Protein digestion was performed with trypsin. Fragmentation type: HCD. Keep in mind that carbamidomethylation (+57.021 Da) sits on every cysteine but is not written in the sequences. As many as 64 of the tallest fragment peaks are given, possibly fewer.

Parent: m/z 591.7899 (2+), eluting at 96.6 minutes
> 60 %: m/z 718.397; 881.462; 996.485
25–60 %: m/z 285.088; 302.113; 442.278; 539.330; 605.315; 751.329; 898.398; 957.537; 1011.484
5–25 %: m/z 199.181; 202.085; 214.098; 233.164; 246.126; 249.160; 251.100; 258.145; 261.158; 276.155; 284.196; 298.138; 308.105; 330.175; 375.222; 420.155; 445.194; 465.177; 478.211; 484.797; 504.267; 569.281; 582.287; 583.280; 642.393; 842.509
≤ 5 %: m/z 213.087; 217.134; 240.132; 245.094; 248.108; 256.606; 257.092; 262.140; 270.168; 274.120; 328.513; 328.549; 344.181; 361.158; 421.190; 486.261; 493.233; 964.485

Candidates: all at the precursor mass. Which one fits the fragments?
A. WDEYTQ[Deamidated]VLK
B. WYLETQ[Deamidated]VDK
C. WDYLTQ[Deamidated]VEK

Choice C (WDYLTQ[Deamidated]VEK).

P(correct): 99%
Peak assignments:
y2-H2O	258.145
a2	274.120
y2	276.155
b2	302.113
int LTQ[Deamidated]	344.181
y3	375.222
b3	465.177
y4-H2O	486.261
y4	504.267
precursor-NH3^2+	583.280
y5	605.315
y6	718.397
y7	881.462
y8	996.485